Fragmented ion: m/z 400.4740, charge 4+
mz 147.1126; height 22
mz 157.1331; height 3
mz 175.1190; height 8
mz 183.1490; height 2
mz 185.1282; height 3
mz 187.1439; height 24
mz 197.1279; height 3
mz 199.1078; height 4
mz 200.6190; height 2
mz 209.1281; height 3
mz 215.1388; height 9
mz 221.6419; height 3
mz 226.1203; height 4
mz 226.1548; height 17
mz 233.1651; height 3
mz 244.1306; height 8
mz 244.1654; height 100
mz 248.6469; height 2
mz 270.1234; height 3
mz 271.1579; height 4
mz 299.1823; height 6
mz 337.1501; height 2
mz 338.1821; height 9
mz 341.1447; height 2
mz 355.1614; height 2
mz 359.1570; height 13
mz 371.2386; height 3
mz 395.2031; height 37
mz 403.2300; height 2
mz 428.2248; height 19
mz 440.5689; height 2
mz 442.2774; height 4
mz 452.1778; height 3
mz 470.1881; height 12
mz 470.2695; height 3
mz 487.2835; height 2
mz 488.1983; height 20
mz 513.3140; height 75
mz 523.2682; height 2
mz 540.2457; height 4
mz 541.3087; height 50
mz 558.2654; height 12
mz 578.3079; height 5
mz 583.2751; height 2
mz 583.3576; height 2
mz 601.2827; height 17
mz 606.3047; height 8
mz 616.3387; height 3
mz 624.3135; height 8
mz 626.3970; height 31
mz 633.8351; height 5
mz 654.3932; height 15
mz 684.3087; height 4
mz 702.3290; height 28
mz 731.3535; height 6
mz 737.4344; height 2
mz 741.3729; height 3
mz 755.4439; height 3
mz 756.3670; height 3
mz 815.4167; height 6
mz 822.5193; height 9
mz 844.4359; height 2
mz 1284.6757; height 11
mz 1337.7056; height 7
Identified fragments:
- y2, 244.1654
- a5, 513.3140
- b5, 541.3087
- a6, 626.3970
- y1, 147.1126
- internal EDKD, 488.1983
- b4, 428.2248
- y2-H2O, 226.1548
- b6, 654.3932
- internal DKD, 359.1570
- b12-H2O, 1337.7056
- b3, 299.1823
- y6, 731.3535
- b5²⁺, 271.1579
- internal AREL, 470.2695
- b7, 755.4439
- y4, 487.2835
- b7-H2O, 737.4344
- y7, 844.4359
Suggested sequence: AARELLTLEDKDPK
Conf.: 99%
Modifications: none; Calculated monoisotopic mass: 1597.8675 Da; Mass error: -0.4 ppm; Intensity explained: 57%; Bond coverage: 9 of 13; Protein: Small ribosomal subunit protein uS4 (rps-9, Q20228); Protein's organism: Caenorhabditis elegans; Observed mass: 1597.867 Da; Residues the ladder does not order: A1-R3, E9-D10, K11-D12

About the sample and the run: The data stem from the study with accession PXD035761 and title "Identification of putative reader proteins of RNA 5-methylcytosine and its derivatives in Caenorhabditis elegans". In terms of species, the sample is from Caenorhabditis elegans. Experimental condition: material: whole worm lysate, RNA bait pulldown; time: gravid adult; medium: NGM plates with E. coli HB101. Proteins were subjected to digestion with trypsin. Mass spectrometer used: Q Exactive. These are deconvoluted peaks, so an ion of higher charge, the precursor included, can appear at its 1+ m/z.